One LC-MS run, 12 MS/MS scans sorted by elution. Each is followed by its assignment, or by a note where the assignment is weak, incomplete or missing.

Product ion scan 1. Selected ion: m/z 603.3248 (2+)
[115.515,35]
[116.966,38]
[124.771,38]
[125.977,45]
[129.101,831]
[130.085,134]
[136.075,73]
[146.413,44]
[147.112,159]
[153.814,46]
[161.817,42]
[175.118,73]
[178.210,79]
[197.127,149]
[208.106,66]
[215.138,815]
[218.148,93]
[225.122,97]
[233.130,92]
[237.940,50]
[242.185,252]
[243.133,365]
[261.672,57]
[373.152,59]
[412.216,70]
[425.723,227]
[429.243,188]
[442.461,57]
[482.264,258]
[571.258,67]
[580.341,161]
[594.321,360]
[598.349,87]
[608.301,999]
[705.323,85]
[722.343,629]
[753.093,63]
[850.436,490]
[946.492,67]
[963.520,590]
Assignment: none found

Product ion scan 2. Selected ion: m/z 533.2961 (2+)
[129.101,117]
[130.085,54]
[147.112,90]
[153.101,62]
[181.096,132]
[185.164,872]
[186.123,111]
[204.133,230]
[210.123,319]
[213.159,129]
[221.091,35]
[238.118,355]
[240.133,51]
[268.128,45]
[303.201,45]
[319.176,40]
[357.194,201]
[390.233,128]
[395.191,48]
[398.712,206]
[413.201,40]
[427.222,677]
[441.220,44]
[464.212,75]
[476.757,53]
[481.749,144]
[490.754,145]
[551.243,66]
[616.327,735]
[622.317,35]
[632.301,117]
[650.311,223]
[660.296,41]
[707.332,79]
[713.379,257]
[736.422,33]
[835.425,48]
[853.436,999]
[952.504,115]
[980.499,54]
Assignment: LVGT(-18.01)PPESVGK, strong
Bond coverage: 9 of 10
Fragment assignments: y1-18 129.101, y1-17 130.085, y1 147.112, int T(-18.01)P-28 153.101, int T(-18.01)P 181.096, a2 185.164, y2-18 186.123, y2 204.133, b2 213.159, int GT(-18.01)P 238.118, int VGT(-18.01) 240.133, y3 303.201, y7^2+ 357.194, y4 390.233, y8^2+ 398.712, int PESV 413.201, y9^2+ 427.222, y10^2+ 476.757, y6 616.327, y7 713.379, y9-18 835.425, y9 853.436, y10 952.504

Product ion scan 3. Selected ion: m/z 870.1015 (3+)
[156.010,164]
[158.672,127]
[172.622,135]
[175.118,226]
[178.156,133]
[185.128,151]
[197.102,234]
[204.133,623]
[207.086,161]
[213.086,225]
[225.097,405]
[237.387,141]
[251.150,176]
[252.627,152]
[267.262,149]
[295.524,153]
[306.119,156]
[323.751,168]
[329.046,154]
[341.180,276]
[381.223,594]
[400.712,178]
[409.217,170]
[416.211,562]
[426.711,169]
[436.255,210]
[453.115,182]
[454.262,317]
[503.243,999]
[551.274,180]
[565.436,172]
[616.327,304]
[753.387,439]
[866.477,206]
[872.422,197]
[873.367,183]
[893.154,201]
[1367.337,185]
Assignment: IASHPDKIKEGFESSDIHISPDGK at M+1, strong
Bond coverage: 7 of 23
Fragment assignments: b2 185.128, y2 204.133, int PDK 341.180, a4 381.223, b4 409.217, y4 416.211, int PDKI 454.262, y5 503.243, y6 616.327, y7 753.387

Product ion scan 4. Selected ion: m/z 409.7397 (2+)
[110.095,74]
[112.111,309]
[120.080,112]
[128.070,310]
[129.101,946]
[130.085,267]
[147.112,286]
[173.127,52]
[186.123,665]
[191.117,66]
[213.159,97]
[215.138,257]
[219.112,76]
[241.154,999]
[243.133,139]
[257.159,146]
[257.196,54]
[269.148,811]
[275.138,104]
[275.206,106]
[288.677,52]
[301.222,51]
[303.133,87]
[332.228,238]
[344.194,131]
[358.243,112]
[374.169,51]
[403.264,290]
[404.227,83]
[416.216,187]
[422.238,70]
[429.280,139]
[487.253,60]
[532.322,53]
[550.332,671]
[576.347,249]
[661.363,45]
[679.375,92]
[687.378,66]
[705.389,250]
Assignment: (+26.02)-IEFAGKK, moderate
Fragment assignments: a1 112.111, imm. F 120.080, y1-18 129.101, y1-17 130.085, y1 147.112, int GK 186.123, int FA-28 191.117, int FA 219.112, a2 241.154, int AGK 257.159, y2-18 257.196, b2 269.148, y2 275.206, y3 332.228, y4 403.264, int FAGK 404.227, b3 416.216, b4 487.253, y5 550.332, y6-18 661.363, y6 679.375

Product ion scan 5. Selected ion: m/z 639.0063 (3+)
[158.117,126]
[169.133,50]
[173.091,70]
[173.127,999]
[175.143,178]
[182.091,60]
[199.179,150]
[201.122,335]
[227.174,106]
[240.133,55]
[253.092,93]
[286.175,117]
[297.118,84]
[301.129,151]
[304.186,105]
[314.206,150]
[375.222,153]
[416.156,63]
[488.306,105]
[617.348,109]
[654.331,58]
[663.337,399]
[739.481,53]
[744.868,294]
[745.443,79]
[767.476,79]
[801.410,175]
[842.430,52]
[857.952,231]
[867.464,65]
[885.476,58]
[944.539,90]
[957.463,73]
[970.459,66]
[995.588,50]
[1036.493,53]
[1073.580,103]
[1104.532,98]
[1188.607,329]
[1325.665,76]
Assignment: no peptide assigned

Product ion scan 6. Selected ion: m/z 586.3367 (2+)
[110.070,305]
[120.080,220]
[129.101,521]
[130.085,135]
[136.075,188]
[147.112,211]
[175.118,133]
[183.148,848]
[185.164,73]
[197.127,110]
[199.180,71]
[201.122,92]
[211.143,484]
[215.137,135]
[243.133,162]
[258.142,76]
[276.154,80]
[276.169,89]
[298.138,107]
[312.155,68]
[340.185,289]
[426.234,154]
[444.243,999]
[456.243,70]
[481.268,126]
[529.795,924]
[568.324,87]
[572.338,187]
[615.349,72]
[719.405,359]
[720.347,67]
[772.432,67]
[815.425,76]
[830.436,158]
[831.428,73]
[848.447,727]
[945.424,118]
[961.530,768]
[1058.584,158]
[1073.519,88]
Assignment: LPLEFKPGE(+14.02)K, very weak
Fragment assignments: imm. F 120.080, y1-18 129.101, y1-17 130.085, y1 147.112, a2 183.148, b2 211.143, int LE-28 215.137, int LE 243.133, int FK 276.169, int PGE(+14.02) 298.138, int PLE 340.185, y4-18 426.234, y4 444.243, y8^2+ 481.268, y9^2+ 529.795, y5 572.338, int PLEFK 615.349, y6 719.405, y7-18 830.436, y7-17 831.428, y7 848.447, y8 961.530, y9 1058.584

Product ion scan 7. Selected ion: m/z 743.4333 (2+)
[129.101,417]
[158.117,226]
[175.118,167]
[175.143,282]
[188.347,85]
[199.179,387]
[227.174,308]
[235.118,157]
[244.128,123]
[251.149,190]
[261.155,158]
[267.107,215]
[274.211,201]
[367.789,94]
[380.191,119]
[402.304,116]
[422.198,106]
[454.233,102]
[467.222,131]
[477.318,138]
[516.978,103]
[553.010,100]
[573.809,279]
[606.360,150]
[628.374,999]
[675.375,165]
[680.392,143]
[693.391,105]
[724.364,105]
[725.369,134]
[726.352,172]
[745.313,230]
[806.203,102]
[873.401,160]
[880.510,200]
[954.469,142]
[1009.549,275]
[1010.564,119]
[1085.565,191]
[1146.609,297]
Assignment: no confident match

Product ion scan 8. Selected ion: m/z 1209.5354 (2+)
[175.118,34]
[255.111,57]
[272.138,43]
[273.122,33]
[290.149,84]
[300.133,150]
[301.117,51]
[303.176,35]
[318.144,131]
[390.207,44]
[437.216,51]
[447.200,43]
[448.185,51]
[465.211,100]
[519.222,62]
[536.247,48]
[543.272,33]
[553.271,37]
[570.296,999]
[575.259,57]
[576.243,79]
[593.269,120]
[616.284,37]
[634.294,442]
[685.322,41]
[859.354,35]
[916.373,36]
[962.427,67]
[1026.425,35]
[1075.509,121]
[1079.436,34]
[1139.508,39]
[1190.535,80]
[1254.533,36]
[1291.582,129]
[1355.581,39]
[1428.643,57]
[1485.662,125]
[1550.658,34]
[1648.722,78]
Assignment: (+42.01)-QFFAGLYGHTDLNYDPM(+15.99)SAGR, moderate; alternatively (+42.01)-QFFAGLYGHTDLNYDP(+15.99)MSAGR, very weak
Fragment assignments (best match): y1 175.118, a2 290.149, b2-18 300.133, b2-17 301.117, y3 303.176, b2 318.144, y4 390.207, a3 437.216, b3-18 447.200, b3-17 448.185, b3 465.211, b4-17 519.222, b4 536.247, y6-64 570.296, b5-18 575.259, b5-17 576.243, b5 593.269, y6-18 616.284, y6 634.294, y7-64 685.322, y9-64 962.427, y9 1026.425, y10-64 1075.509, y10 1139.508, y11-64 1190.535, y11 1254.533, y12-64 1291.582, y12 1355.581, y13-64 1428.643, y14-64 1485.662, y15-64 1648.722

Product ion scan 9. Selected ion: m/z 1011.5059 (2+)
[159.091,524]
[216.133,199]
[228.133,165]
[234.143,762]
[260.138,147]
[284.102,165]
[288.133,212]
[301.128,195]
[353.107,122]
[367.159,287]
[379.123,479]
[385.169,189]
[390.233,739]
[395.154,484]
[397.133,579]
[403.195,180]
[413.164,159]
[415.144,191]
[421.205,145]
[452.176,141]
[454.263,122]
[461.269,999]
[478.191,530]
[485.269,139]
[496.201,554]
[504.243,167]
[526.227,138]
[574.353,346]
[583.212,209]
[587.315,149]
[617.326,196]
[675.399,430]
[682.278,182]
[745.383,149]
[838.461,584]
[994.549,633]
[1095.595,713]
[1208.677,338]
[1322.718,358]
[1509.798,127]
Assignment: VD(-18.01)DTTWNLTGVYTIAGVSK, very weak; alternatively VDD(-18.01)TTWNLTGVYTIAGVSK, very weak; alternatively VDDT(-18.01)TWNLTGVYTIAGVSK, very weak
Fragment assignments (best match): imm. W 159.091, y2-18 216.133, int NL 228.133, y2 234.143, int TW-28 260.138, int TW 288.133, int WN 301.128, a4 385.169, y4 390.233, b4-18 395.154, b4 413.164, int D(-18.01)DTT 415.144, int TGVY 421.205, y5 461.269, b5-18 496.201, y6 574.353, y7 675.399, b6-18 682.278, y8 838.461, y10 994.549, y11 1095.595, y12 1208.677, y13 1322.718

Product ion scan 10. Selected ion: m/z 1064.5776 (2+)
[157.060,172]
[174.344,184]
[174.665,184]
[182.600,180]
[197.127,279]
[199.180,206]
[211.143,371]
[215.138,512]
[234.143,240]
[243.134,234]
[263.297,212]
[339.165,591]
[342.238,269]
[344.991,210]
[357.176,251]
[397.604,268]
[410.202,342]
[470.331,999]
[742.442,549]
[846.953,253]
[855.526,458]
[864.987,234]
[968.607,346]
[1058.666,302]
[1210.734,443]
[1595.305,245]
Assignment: EINAYNNVLELIGNTPLIK, strong
Bond coverage: 7 of 18
Fragment assignments: int PL 211.143, a2 215.138, b2 243.134, b3-18 339.165, b3 357.176, b4-18 410.202, y4 470.331, y7 742.442, y8 855.526, y9 968.607, y11 1210.734

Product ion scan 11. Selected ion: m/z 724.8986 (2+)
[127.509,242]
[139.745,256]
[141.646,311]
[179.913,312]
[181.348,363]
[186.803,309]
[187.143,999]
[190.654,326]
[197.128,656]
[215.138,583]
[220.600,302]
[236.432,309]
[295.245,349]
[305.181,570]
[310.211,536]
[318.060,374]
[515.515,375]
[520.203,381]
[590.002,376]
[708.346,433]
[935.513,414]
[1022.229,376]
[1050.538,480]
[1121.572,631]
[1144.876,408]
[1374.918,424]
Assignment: ITLADFE(+14.02)NIIASK, very weak
Fragment assignments: a2 187.143, b2-18 197.128, b2 215.138, y3 305.181, b3-18 310.211, int DFE(+14.02)N 520.203, y8 935.513, y9 1050.538, y10 1121.572

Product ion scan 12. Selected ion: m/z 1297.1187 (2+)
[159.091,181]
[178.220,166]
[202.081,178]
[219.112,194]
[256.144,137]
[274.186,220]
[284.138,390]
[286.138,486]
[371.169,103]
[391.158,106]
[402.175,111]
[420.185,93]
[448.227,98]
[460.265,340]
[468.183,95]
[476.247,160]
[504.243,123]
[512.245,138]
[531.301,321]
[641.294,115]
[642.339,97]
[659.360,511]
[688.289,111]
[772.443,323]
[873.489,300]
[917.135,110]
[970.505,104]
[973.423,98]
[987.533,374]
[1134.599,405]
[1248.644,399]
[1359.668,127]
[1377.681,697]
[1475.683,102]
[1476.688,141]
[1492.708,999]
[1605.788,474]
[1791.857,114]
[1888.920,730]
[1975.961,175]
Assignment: DGIFANSPWIDENFNTIQAWAR(+28.03), strong
Bond coverage: 16 of 21
Fragment assignments: imm. W 159.091, int NS 202.081, int FA 219.112, int PW-28 256.144, y2 274.186, int PW 284.138, b3 286.138, int SPW 371.169, int ENF 391.158, int FANS 420.185, y3 460.265, a5 476.247, b5 504.243, int PWID 512.245, y4 531.301, int PWIDE 641.294, y5-17 642.339, y5 659.360, b7-17 688.289, y6 772.443, y7 873.489, y8-17 970.505, y8 987.533, y9 1134.599, y10 1248.644, y11-18 1359.668, y11 1377.681, y12-17 1475.683, y12-17 M+1 1476.688, y12 1492.708, y13 1605.788, y15 1888.920, y16 1975.961

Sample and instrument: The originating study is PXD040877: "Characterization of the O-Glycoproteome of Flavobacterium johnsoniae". The origin of the sample is Flavobacterium johnsoniae UW101. Recorded for this sample: strain: UW101; material: soluble fraction; extract: SDS-PAGE gel bands, trypsin digest. The digesting enzyme was trypsin. Instrument: Orbitrap Fusion Lumos.